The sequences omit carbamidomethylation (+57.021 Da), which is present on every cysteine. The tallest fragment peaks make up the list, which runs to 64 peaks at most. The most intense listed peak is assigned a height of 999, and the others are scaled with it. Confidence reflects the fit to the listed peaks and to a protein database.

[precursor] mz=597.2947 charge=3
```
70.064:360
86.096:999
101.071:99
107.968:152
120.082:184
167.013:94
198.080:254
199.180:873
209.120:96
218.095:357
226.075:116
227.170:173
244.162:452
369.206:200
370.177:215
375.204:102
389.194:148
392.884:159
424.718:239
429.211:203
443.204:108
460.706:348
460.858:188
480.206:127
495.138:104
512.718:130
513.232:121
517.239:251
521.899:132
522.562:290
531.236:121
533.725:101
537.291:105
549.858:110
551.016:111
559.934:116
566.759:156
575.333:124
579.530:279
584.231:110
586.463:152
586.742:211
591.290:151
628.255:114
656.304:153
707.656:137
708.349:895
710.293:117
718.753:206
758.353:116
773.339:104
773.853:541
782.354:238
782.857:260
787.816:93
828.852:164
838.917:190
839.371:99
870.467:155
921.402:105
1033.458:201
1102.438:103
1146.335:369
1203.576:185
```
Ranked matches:
#1 LIQNQAVDIVAPDMPK with a calcium ion in place of two protons (+37.947 Da); the site is not settled	30%
#2 something unlisted	70%
Fragment matches:
70.064: P immonium
86.096: L/I immonium
101.071: Q immonium
199.180: a2
227.170: b2
244.162: y2
375.204: y3
591.290: parent-H2O³⁺
773.339: y14-H2O²⁺
782.354: y14²⁺
782.857: y14²⁺ isotope
870.467: y8
1203.576: b11

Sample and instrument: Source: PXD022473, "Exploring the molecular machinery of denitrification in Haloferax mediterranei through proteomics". Organism of origin: Haloferax mediterranei ATCC 33500. Experimental condition: strain: R-4 (ATCC 33500); material: membrane fraction (detergent micelles); genotype: wild type; treatment: anaerobic with 50 mM nitrate (denitrifying); time: 6 days anaerobic incubation; medium: 20% salt water with 0.5% yeast extract; extract: Triton X-100 solubilised membrane proteins; method: reversed-phase peptide LC, positive ESI QTOF, Auto MS/MS. Digested with trypsin. Peptide fragmentation: CID.